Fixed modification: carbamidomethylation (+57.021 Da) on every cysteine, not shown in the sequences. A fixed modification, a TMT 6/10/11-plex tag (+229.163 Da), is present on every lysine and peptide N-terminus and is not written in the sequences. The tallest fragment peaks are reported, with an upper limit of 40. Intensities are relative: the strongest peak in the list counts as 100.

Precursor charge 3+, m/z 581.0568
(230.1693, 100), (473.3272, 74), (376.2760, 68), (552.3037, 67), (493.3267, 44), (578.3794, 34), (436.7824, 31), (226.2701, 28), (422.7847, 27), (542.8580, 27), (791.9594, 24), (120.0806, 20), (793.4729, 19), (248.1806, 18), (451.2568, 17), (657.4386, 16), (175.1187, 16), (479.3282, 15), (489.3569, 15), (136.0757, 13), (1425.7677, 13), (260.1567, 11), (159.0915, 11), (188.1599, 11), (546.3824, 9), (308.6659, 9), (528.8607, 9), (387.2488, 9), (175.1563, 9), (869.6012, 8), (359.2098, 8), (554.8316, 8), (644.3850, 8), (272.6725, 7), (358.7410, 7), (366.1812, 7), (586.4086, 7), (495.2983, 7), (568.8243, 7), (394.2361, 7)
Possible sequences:
* EKGVLVALPK [0.99]
Modifications: only the fixed ones
Molecular formula: C73[13C]12H148N15[15N]3O19
Error: +0.2 ppm
Share of listed intensity explained: 51%
Taxon: Homo sapiens
Observed mass: 1740.149 Da
Assigned peaks: 230.1693 tag ion; 358.7410 b2 2+; 359.2098 b1; 376.2760 y1; 387.2488 b3 2+; 436.7824 b4 2+; 473.3272 y2; 493.3267 b5 2+; 542.8580 b6 2+; 578.3794 b7 2+; 586.4086 y3; 657.4386 y4; 869.6012 y6

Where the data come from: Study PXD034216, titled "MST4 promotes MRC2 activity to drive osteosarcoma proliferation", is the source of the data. Sampled organism(s): Homo sapiens. The sample: strain: SaOS-2; material: osteosarcoma cells; tmt mix: MST4 overexpression and empty vector control, three replicates each. enzyme=trypsin. Spectra from Orbitrap Fusion, fragmentation method HCD.